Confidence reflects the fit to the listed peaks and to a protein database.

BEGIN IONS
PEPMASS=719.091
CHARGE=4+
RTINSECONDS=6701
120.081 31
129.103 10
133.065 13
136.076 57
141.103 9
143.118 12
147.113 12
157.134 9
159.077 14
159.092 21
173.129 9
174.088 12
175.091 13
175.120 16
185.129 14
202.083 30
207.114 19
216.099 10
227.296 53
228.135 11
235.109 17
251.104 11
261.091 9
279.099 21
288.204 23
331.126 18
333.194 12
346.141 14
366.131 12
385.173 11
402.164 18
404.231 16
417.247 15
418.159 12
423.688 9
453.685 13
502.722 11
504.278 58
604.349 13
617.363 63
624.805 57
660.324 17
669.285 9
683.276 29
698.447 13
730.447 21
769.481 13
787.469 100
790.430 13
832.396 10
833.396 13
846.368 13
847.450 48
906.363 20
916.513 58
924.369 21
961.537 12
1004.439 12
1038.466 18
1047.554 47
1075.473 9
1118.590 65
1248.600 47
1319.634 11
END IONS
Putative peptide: TGTSMVDTAASAVQSFAPINQIHQHLC[Methylthio]
How sure: 60%
Could also be: something unlisted - 40%
Explained peaks: imm(F) at 120.081, b2 at 159.077, y3 at 418.159, y10 2+ at 624.805, y11 2+ at 660.324, y5 at 683.276, y14-H2O 2+ at 832.396, b9-H2O at 846.368, b11-H2O at 1004.439, y8 at 1038.466, b12-H2O at 1075.473, y10 at 1248.600, y11 at 1319.634

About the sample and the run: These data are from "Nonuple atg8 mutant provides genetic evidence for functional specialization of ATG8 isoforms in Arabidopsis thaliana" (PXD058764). Sample source (organism): Arabidopsis thaliana. Experimental condition: strain: Col-0; material: seedlings, 7-day-old; extract: streptavidin pull-down of biotinylated proteins, on-bead trypsin digest. Proteins were subjected to digestion with trypsin. Setup: Orbitrap Exploris 480, HCD.